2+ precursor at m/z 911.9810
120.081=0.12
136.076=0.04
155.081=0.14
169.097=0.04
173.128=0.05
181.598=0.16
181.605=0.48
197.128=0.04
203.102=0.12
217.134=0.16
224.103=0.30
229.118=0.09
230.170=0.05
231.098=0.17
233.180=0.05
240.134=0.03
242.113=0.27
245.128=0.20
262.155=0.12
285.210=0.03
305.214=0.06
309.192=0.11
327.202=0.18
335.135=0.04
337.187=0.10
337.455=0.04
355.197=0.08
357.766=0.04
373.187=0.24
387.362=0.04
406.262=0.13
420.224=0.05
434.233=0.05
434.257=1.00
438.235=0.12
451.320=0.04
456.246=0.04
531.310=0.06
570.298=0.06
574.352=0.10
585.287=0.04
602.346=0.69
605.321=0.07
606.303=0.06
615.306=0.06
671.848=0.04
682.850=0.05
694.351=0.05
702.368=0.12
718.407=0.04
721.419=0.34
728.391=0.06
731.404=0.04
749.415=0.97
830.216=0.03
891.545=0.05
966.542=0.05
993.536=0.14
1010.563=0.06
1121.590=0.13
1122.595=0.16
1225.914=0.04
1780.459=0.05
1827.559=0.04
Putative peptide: (tmtpro)-EPAFPFQPGSITEV (99%)
Modifications: a TMTpro tag on the N-terminus; Elemental formula: C79[13C]7H128N16[15N]2O25; Backbone bonds with an ion: 6 of 13; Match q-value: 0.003; Taxon: Mus musculus; Order not shown by the fragments: P5-F6, P8-V14
Peak annotations:
y7 702.368
b1 434.257
b2 531.310
b3 602.346
b4 749.415
b6 993.536
b7 1121.590
y2-H2O 229.118
b4-H2O 731.404
a1 406.262
a3 574.352
a4 721.419
internal-PG 155.081
internal-PA 169.097
internal-TE-CO 203.102
internal-FP-CO 217.134
internal-PGS-H2O 224.103
internal-TE 231.098
internal-PGS 242.113
internal-FP 245.128
internal-PGSI 355.197
internal-PFQ 373.187
internal-PGSIT 456.246
internal-PGSITE 585.287
F immonium 120.081
intact tag 305.214
b7 isotope 1122.595

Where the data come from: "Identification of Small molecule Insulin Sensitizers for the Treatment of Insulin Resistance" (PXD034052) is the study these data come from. Sample organism: Mus musculus. Protease used: trypsin. Mass spectrometer: Orbitrap Eclipse. Fragmentation method: HCD.